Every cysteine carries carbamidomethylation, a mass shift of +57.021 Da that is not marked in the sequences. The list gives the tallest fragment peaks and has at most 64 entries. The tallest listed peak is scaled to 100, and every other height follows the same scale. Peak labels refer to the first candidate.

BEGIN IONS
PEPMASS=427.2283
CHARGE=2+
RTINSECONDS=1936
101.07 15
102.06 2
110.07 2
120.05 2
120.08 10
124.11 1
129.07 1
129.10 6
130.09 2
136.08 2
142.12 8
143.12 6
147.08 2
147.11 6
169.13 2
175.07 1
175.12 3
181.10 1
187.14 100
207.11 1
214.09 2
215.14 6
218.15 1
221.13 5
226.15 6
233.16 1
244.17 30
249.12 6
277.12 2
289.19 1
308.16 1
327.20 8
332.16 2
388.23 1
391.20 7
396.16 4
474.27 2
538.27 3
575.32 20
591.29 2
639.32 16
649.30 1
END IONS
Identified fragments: y1 +K (147.11); y2 +P (244.17); y3 +M(+15.99) (391.20); y4 +F (538.27); y5 +T (639.32); b2 +TI (215.14); y1-H2O (129.10); y1-NH3 (130.09); y2-H2O (226.15); y3-CH4SO (327.20); y4-CH4SO (474.27); y5-CH4SO (575.32); a2 (187.14); internal TF-CO (221.13); internal TF (249.12); internal TFM(+15.99) (396.16); immonium F (120.08)
Possible identities:
- TITFM(+15.99)PK (very high, 99%)
PTMs: oxidation on M5; Error: +0.6 ppm; Backbone bonds with an ion: 5 of 6; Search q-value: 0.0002

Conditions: Sample origin: Synechococcus elongatus PCC 7942 = FACHB-805. Isolated thylakoid membranes digested in-solution with trypsin (Rapigest, ammonium bicarbonate), C18 StageTip desalting; nanoLC-MS/MS on a Q Exactive in data-dependent top-10 mode; label-free quantification in Progenesis QI. The proteins underwent trypsin digestion. The data come from Q Exactive.